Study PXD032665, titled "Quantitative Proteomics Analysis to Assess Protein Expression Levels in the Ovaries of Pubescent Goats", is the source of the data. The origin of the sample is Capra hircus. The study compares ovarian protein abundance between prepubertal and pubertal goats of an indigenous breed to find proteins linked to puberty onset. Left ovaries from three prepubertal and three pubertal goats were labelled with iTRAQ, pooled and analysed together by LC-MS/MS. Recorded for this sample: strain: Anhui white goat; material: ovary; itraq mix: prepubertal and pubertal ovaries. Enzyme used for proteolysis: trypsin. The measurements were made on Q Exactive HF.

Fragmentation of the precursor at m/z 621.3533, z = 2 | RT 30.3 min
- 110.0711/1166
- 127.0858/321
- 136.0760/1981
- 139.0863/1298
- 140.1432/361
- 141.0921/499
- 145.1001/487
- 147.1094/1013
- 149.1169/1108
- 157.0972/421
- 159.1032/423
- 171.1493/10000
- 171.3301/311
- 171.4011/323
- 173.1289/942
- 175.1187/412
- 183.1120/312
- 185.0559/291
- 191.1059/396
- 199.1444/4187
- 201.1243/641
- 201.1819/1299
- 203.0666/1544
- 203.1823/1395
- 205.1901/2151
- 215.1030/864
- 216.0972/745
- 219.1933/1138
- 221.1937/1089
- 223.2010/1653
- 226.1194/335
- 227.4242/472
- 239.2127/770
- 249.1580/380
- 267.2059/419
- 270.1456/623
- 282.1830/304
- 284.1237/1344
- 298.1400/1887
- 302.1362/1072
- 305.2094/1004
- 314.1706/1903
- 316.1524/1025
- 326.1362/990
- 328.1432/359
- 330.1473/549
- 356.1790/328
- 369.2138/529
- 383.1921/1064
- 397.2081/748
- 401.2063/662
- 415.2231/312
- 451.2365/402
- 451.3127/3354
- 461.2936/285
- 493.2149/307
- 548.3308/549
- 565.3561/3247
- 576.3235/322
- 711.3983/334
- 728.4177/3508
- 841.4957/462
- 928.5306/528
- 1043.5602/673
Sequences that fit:
1. VVDSLYNK[+304.2054] | 99%
Modified residues: an iTRAQ 8-plex tag on K8 | Precursor mass error: -4.0 ppm | Intensity explained: 52% | Bonds covered: 6 of 7 | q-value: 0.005 | From protein: 26S proteasome non-ATPase regulatory subunit 11 (PSMD11, A0A452DW82) | Position in protein: 410-417 | Precursor neutral mass: 1240.692 Da | Residues the ladder does not order: none
Assigned peaks: 171.1493 a2, 199.1444 b2, 728.4177 y3, 451.3127 y1, 565.3561 y2, 136.0760 imm. Y, 314.1706 b3, 203.0666 internal-DS, 383.1921 b4-H2O, 305.2094 tag ion, 215.1030 internal-VD, 1043.5602 y6, 401.2063 b4, 548.3308 y2-NH3, 928.5306 y5, 841.4957 y4, 711.3983 y3-NH3, 185.0559 internal-DS-H2O